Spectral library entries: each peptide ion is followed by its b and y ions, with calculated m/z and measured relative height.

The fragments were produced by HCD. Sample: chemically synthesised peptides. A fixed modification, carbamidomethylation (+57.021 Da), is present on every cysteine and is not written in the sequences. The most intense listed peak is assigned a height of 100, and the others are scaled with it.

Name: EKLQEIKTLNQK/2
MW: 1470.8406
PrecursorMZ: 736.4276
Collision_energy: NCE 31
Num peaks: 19
147.1128 44 y1
258.1448 100 b2
275.1714 16 y2
371.2289 88 b3
389.2143 1 y3
487.2875 6 y8(2+)
499.2875 27 b4
542.3240 1 b9(2+)
551.3168 2 y9(2+)
599.3455 1 b10(2+)
607.8588 11 y10(2+)
844.5251 1 y7
869.5091 1 b7
970.5568 1 b8
973.5677 45 y8
1101.6262 80 y9
1197.6837 3 b10
1214.7103 22 y10
1325.7423 4 b11

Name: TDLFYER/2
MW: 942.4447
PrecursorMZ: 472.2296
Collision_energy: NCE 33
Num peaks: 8
175.1190 70 y1
217.0819 53 b2
304.1616 11 y2
330.1660 10 b3
467.2249 66 y3
614.2933 100 y4
727.3774 84 y5
842.4043 26 y6

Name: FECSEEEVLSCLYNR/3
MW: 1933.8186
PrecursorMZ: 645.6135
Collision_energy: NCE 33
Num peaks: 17
175.1190 29 y1
277.1183 10 b2
289.1619 11 y2
363.1736 3 y5(2+)
406.6896 3 y6(2+)
437.1489 8 b3
452.2252 38 y3
524.1810 3 b4
565.3093 28 y4
653.2236 8 b5
725.3399 38 y5
782.2662 10 b6
812.3719 100 y6
911.3087 23 b7
925.4560 44 y7
1010.3771 12 b8
1024.5244 5 y8